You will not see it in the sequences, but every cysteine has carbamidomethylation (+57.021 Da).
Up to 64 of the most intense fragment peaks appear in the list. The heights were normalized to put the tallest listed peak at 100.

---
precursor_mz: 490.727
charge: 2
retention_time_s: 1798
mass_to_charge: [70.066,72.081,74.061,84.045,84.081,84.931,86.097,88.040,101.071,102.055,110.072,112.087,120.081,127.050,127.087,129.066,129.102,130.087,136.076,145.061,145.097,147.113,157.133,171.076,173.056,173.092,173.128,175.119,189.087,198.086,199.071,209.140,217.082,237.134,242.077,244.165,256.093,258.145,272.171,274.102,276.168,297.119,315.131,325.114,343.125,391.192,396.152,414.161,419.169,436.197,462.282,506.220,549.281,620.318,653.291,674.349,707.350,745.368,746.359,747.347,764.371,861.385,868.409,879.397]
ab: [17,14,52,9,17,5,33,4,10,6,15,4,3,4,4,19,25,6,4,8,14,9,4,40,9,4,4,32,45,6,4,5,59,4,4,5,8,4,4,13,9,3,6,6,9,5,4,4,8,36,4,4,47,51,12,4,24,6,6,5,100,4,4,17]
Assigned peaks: y1 at 175.119, y2 at 276.168, y3 at 436.197, y4 at 549.281, y5 at 620.318, y6 at 707.350, y7 at 764.371, y8 at 879.397, b2 at 217.082, b3 at 274.102, y3-NH3 at 419.169, y7-H2O at 746.359, y7-NH3 at 747.347, y8-H2O at 861.385, b2-H2O at 199.071, b3-H2O at 256.093, b4-H2O at 343.125, b5-H2O at 414.161, a1 at 74.061, a2 at 189.087, GS-H2O internal at 127.050, GS internal at 145.061, N[Deamidated]G internal at 173.056, immonium L/I at 86.097, immonium R-NH3 at 112.087
Match: TN[Deamidated]GSALCTR
Match probability: 99%
Mods: deamidation on N2
Source protein: Protein flightless-1 homolog (Flii, Q9JJ28)
Location: 1063-1071
Observed mass: 979.439 Da

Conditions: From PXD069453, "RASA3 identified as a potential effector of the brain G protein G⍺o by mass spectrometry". The sample comes from Mus musculus. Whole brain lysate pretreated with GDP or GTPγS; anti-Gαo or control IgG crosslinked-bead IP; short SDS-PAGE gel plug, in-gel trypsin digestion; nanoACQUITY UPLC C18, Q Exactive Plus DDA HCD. Recorded for this sample: material: whole brain lysate immunoprecipitate; treatment: control IgG IP; extract: gel plug in-gel tryptic digest. Digestion: trypsin. Instrument: Q Exactive Plus, HCD.